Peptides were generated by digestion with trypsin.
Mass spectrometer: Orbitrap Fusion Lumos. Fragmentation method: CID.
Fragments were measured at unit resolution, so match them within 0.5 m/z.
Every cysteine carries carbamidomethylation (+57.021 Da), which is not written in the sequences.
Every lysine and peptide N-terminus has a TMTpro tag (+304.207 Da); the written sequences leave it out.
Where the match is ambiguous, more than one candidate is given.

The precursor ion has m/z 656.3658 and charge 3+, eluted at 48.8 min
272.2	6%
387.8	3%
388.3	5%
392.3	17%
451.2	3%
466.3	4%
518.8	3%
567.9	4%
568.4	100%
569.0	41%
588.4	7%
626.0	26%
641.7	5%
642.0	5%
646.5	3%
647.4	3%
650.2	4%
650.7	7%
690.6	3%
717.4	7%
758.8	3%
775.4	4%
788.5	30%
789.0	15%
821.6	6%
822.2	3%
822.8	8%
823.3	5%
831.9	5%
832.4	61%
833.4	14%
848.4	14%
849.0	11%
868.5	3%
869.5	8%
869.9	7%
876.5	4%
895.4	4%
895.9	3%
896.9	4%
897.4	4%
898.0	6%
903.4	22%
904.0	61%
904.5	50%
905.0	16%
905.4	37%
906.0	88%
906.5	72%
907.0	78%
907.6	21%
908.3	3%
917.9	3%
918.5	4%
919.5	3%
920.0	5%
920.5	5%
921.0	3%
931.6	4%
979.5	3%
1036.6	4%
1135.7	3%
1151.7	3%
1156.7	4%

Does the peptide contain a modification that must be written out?
No.

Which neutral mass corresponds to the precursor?
Taking the proton mass 1.00728 off the m/z and then multiplying by 3 gives 1966.076 Da.

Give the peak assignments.
mz,ion
272.2,y2 +PR
775.4,y4 +AK
876.5,y5 +T
1036.6,y6 +C
1135.7,y7 +V
568.4,y7++
626.0,y8++ +D
690.6,y9++ +E
788.5,y11++ +PV
392.3,b1 +S
588.4,b3 +PV
717.4,b4 +E
832.4,b5 +D
931.6,b6 +V
466.3,b6++
848.4,b10++
833.4,b5 M+1

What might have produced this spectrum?
SPVEDVCTAKPR, 99%

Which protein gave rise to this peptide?
Antithrombin-III (SERPINC1, P41361, Bos taurus), residues 35 to 46.

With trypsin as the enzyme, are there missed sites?
Missed cleavages: none.